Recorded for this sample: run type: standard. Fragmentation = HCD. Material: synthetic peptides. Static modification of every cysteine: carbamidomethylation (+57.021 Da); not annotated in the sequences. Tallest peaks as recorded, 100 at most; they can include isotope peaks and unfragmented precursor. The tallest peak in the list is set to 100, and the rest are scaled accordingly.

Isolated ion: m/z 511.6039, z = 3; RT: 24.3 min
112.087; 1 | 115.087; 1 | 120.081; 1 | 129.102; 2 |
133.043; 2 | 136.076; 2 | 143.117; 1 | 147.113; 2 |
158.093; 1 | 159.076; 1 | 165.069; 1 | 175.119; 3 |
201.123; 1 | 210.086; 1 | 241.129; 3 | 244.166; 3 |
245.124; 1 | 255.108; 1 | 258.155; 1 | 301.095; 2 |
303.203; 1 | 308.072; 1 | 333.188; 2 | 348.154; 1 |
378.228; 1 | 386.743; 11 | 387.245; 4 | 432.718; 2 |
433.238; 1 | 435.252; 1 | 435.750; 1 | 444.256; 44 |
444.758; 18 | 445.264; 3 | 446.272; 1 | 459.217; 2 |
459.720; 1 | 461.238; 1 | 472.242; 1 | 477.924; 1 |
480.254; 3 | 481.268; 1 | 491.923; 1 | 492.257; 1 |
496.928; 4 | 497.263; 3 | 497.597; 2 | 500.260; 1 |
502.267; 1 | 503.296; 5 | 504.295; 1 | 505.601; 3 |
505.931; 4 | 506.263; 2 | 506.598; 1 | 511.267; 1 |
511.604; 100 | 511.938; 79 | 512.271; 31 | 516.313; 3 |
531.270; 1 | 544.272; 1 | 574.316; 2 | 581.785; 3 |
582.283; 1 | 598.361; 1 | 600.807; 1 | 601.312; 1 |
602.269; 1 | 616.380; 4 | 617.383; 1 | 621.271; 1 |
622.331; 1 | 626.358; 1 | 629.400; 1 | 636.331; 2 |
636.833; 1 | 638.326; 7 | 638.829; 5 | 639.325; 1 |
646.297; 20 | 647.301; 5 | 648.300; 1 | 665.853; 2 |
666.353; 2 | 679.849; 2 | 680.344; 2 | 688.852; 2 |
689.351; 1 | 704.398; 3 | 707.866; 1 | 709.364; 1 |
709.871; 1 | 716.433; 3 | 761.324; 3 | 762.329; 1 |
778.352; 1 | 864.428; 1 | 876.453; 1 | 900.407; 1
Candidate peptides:
* TRLCDDRLGLASR, probability 99%
Modified residues: only the fixed ones
Elemental formula: C61H109N23O21S
Error: +0.6 ppm
Matched intensity: 84%
Backbone bonds with an ion: 12 of 12
Observed mass: 1531.790 Da
Peak annotations: 175.119 y1+; 333.188 y3+; 503.296 y5+; 616.380 y6+; 386.743 y7++; 444.256 y8++; 581.785 y10++; 638.326 y11++; 477.924 y12+++; 258.155 b2+; 531.270 b4+; 646.297 b5+; 761.324 b6+; 459.217 b7++; 544.272 b9++; 600.807 b10++; 636.331 b11++; 679.849 b12++; 158.093 y1-NH3+; 245.124 y2-NH3+; 598.361 y6-H2O+; 378.228 y7-NH3++; 435.252 y8-H2O++; 707.866 y12-NH3++; 241.129 b2-NH3+; 900.407 b7-NH3+; 505.601 p-H2O+++; 505.931 p-NH3+++; 511.604 p+++; 159.076 AS internal; 112.087 immonium R-NH3; 133.043 immonium C(cam); 387.245 y7++ M+1; 435.750 y8-H2O++ M+1; 444.758 y8++ M+1; 459.720 b7++ M+1; 504.295 y5+ M+1; 506.263 p-NH3+++ M+1; 506.598 p-NH3+++ M+2; 511.938 p+++ M+1; 512.271 p+++ M+2; 582.283 y10++ M+1; 601.312 b10++ M+1; 617.383 y6+ M+1; 636.833 b11++ M+1; 638.829 y11++ M+1; 639.325 y11++ M+2; 647.301 b5+ M+1; 648.300 b5+ M+2; 680.344 b12++ M+1; 762.329 b6+ M+1